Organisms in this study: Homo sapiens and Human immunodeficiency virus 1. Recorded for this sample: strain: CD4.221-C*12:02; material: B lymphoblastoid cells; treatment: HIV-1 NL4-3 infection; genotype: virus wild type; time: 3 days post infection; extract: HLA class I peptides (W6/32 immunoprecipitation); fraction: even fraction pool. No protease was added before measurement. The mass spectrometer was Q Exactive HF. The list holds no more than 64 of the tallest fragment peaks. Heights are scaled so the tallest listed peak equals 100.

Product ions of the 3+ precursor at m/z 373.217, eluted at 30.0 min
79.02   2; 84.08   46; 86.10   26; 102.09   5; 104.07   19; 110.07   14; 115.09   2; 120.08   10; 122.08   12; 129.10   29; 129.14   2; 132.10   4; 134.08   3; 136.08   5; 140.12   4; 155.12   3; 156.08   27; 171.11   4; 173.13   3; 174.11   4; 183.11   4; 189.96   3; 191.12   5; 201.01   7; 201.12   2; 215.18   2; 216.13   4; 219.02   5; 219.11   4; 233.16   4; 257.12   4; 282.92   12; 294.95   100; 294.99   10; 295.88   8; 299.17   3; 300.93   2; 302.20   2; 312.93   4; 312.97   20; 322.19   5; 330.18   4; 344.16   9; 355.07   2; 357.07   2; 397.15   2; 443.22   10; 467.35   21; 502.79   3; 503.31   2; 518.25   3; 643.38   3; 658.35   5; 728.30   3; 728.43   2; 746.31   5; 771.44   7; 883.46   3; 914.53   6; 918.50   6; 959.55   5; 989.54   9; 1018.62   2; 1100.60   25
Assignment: KAFISKVSTH
Probability: 0.99
Mods: none | Formula: C51H84N14O14 | Calculated monoisotopic mass: 1116.6291 Da | Explained intensity: 32% | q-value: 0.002 | From protein: Protein ecdysoneless homolog (ECD, O95905) | Position in protein: 458-467 | Measured neutral mass: 1116.629 Da
Peaks accounted for: 84.08 = K-NH3 immonium | 156.08 = y1 | 86.10 = L/I immonium | 110.07 = H immonium | 120.08 = F immonium | 443.22 = y4 | 344.16 = y3 | 989.54 = y9 | 771.44 = y7 | 918.50 = y8 | 658.35 = y6 | 330.18 = b3-NH3 | 257.12 = y2 | 183.11 = b2-NH3